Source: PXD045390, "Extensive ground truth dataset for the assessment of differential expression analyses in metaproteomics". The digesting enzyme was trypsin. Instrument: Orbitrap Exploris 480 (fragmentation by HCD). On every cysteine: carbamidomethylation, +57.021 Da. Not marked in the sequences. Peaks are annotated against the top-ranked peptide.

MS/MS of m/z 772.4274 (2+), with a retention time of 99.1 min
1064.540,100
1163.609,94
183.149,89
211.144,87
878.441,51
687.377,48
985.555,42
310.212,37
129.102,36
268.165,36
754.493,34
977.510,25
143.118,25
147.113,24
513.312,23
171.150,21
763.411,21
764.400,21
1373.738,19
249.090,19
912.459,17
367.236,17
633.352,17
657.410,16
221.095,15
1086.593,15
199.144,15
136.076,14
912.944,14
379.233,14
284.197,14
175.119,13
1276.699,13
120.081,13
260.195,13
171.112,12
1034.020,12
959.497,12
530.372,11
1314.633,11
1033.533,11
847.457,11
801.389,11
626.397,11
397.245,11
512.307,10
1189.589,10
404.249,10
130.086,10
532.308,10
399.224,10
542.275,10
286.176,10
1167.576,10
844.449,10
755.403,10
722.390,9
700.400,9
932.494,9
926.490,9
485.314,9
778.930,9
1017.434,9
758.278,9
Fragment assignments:
- 147.113: y1
- 260.195: y2
- 532.308: y5
- 633.352: y6
- 764.400: y7
- 878.441: y8
- 977.510: y9
- 1064.540: y10
- 1163.609: y11
- 1276.699: y12
- 1373.738: y13
- 687.377: y13^2
- 171.112: b2
- 268.165: b3
- 129.102: y1-H2O
- 130.086: y1-NH3
- 959.497: y9-H2O
- 143.118: a2
- 183.149: int(IP-CO)
- 211.144: int(IP)
- 286.176: int(VSV)
- 310.212: int(PIV)
- 397.245: int(PIVS)
Best match: GIPIVSVNMTSANLK
Confidence: 99%
Alternative assignments: -
Formula: C67H118N18O21S | Explained intensity: 59% | Bonds covered: 11 of 14 | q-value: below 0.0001